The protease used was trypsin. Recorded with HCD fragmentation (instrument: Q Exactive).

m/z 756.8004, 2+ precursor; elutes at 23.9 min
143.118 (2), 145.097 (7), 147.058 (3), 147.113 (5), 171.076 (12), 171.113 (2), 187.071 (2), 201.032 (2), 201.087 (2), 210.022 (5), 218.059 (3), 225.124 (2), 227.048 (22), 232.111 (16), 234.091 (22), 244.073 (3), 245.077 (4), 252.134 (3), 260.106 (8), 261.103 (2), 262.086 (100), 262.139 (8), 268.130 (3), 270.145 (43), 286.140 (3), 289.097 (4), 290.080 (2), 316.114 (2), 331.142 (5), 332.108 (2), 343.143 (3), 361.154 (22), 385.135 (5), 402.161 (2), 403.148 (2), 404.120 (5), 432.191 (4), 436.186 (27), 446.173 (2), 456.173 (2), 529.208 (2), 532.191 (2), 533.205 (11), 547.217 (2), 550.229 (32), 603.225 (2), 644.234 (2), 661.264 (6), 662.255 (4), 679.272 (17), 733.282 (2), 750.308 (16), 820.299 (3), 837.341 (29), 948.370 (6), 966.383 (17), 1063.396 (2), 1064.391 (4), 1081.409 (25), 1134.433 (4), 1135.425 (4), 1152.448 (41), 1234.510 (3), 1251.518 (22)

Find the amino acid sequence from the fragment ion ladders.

At charge 2+, a precursor m/z of 756.8004 gives a neutral mass of 1511.586 Da.

From the C-terminus, the y series, with water plus one proton (19.018) as its origin:
y1 147.113: +128.095 = K
y2 262.139: +115.026 = D
y? 436.186: +174.047 = possibly S + S
y? 550.229: +114.043 = N
y? 679.272: +129.043 = E
y? 750.308: +71.036 = A
y? 837.341: +87.033 = S
y? 966.383: +129.042 = E
y? 1081.409: +115.026 = D
y? 1152.448: +71.039 = A
y? 1251.518: +99.070 = V
The whole peptide (MH+) lies 261.08 above the last y ion, matching perhaps C(+57.02) + T, or M(+15.99) + N (order unknown)

b series from the N-terminal end, starting value H+ (1.007):
b2 262.086: +261.079 = perhaps C(+57.02) + T, or M(+15.99) + N (order unknown)
b3 361.154: +99.068 = V
b4 432.191: +71.037 = A
b5 547.217: +115.026 = D

These singly charged ions give only part of the sequence: [gap 261.079]VADESAEN[gap 174.047]DK.

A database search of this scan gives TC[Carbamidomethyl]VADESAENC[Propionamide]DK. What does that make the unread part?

TC[Carbamidomethyl] accounts for the 261.079 gap (calc. 261.078).
C[Propionamide] accounts for the 174.047 gap (calc. 174.046).
Its calculated mass is 1511.587 Da, and the precursor gives 1511.586.

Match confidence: strong, 90%
Assigned peaks: y1 (147.113), y2 (262.139), y3 (436.186), y4 (550.229), y5 (679.272), y6 (750.308), y7 (837.341), y8 (966.383), y9 (1081.409), y10 (1152.448), y11 (1251.518), b2 (262.086), b3 (361.154), b4 (432.191), b5 (547.217), y4-NH3 (533.205), y5-H2O (661.264), y6-NH3 (733.282), y8-H2O (948.370), y9-H2O (1063.396), y9-NH3 (1064.391), y10-H2O (1134.433), y10-NH3 (1135.425), b2-H2O (244.073), b3-H2O (343.143), b5-H2O (529.208), a2 (234.091), int VA-CO (143.118), int VA (171.113), int AD (187.071), int AE (201.087), int C[Carbamidomethyl]V-CO (232.111), int DE (245.077), int C[Carbamidomethyl]V (260.106), int NC[Propionamide]-CO (261.103), int VAD (286.140), int NC[Propionamide] (289.097), int C[Propionamide]D (290.080), int ADE (316.114), int C[Carbamidomethyl]VA (331.142), int DES (332.108), int SAEN (402.161), int ADES (403.148), int NC[Propionamide]D (404.120), int C[Carbamidomethyl]VAD (446.173)